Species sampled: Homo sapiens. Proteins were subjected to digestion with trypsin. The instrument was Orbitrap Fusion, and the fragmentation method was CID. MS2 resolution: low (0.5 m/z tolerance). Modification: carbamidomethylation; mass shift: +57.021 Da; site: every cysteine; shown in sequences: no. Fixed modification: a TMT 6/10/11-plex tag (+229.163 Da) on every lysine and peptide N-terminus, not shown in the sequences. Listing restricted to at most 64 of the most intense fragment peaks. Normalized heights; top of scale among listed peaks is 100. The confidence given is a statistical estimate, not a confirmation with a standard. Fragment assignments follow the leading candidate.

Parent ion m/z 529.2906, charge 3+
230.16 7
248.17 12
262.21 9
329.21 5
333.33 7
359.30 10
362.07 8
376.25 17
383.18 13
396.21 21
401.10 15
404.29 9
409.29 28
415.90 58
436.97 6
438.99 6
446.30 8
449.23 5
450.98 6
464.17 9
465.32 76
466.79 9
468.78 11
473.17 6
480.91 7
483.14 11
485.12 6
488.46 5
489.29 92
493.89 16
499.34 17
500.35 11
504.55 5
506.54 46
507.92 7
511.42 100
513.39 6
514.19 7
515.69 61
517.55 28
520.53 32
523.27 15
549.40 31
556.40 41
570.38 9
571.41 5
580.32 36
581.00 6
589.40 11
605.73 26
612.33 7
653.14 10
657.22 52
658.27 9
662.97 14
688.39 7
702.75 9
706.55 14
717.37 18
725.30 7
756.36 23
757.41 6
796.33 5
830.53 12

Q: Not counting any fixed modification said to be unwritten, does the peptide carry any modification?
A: Modifications to report: none.

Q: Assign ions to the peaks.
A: 262.21 is y2 +SR | 409.29 is y3 +F | 556.40 is y4 +F | 657.22 is y5 +T | 329.21 is y5(2+) | 756.36 is y6 +V | 570.38 is b3 +DPQ | 717.37 is b4 +F | 830.53 is b5 +L | 415.90 is b5(2+) | 465.32 is b6(2+) +V | 515.69 is b7(2+) +T | 589.40 is b8(2+) +F | 662.97 is b9(2+) +F | 706.55 is b10(2+) +S | 580.32 is b8-18(2+) | 658.27 is y5 iso1 | 757.41 is y6 iso1

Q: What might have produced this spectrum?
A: DPQFLVTFFSR, confident, 99%

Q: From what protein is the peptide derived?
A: UPF0598 protein C8orf82 (C8orf82, Q6P1X6), residues 69 to 79.

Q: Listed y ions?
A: y2, y3, y4, y5 and y6.